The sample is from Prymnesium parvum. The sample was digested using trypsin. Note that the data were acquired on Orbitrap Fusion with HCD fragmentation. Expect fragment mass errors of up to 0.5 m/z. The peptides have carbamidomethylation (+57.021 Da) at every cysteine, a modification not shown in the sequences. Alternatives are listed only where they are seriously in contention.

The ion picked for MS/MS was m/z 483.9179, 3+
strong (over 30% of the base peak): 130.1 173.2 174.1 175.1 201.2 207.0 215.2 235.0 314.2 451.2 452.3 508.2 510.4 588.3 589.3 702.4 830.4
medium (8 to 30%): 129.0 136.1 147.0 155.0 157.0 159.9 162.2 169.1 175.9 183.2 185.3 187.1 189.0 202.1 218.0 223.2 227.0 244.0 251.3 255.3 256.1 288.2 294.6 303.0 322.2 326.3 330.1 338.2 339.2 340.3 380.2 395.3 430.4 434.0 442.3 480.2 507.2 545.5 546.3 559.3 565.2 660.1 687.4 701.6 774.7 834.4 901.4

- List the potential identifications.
  GGSFSLEALHLYR, probability 98%

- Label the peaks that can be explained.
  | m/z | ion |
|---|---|
| 136.1 | imm(Y) |
| 175.1 | y1+ |
| 294.6 | y4++ |
| 338.2 | y2+ |
| 451.2 | y3+ |
| 508.2 | y8++ |
| 588.3 | y4+ |
| 901.4 | y7+ |

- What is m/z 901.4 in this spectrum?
  That's y7+ at m/z 901.4, in other words the last 7 residues (EALHLYR), charge 1+.

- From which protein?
  Thioredoxin domain-containing protein (AB1Y20_009094, A0AB34K5N7), residues 11 to 23.

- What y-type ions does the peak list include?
  y1, y2, y3, y4, y7 and y8.